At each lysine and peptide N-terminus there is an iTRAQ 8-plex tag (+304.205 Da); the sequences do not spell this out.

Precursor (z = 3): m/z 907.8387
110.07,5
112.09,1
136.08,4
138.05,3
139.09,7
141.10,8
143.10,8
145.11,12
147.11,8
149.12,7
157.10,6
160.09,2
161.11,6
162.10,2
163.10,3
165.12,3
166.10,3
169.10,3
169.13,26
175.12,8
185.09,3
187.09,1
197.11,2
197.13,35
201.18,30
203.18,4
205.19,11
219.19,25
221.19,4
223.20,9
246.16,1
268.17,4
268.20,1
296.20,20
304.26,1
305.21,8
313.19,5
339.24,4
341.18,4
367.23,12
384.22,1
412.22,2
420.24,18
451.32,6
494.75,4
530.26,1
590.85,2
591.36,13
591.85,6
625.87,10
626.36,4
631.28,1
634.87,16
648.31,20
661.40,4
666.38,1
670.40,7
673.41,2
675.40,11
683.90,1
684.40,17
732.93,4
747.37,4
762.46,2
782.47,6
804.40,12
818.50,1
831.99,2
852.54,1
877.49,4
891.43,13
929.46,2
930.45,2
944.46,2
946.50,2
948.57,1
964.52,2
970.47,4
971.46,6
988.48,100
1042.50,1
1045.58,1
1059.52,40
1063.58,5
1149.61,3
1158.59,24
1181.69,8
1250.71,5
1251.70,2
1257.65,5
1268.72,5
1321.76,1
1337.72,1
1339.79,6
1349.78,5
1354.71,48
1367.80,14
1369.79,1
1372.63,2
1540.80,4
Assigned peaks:
| m/z | ion |
|---|---|
| 112.09 | imm. R-NH3 |
| 141.10 | int AP-CO |
| 157.10 | int GV |
| 169.10 | int AP |
| 169.13 | int VP-CO |
| 175.12 | y1 |
| 185.09 | int PS |
| 197.13 | int VP |
| 268.17 | int VAP |
| 296.20 | int VPV |
| 305.21 | intact tag |
| 341.18 | int PSGV |
| 367.23 | int PVVA |
| 420.24 | b1 |
| 494.75 | y12++ |
| 530.26 | y13++ |
| 591.36 | b5++ |
| 625.87 | b6-H2O++ |
| 626.36 | b6-NH3++ |
| 631.28 | y8-NH3 |
| 634.87 | b6++ |
| 648.31 | y8 |
| 675.40 | b7-H2O++ |
| 684.40 | b7++ |
| 732.93 | b8++ |
| 747.37 | y9 |
| 782.47 | b9++ |
| 804.40 | y10 |
| 831.99 | b10++ |
| 852.54 | b2 |
| 891.43 | y11 |
| 970.47 | y12-H2O |
| 971.46 | y12-NH3 |
| 988.48 | y12 |
| 1042.50 | y13-NH3 |
| 1059.52 | y13 |
| 1158.59 | y14 |
| 1181.69 | b5 |
| 1250.71 | b6-H2O |
| 1251.70 | b6-NH3 |
| 1257.65 | y15 |
| 1268.72 | b6 |
| 1349.78 | b7-H2O |
| 1354.71 | y16 |
| 1367.80 | b7 |
| 1540.80 | y18 |
Peptide call: DKTLDSVPVVAPSGVGGGGGTSR
Match confidence: 99%
Mods: only the fixed ones
Chemical formula: C102[13C]14H197N33[15N]2O39
Theoretical neutral mass: 2720.4918 Da
Cleavages seen: 14 of 22
Protein: Contactin 1 (A0A3Q1GSJ0)
Taxon: Acanthochromis polyacanthus
Observed mass: 2720.494 Da

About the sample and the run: Taxon: Acanthochromis polyacanthus. Digest: trypsin. Instrument used: Q Exactive HF.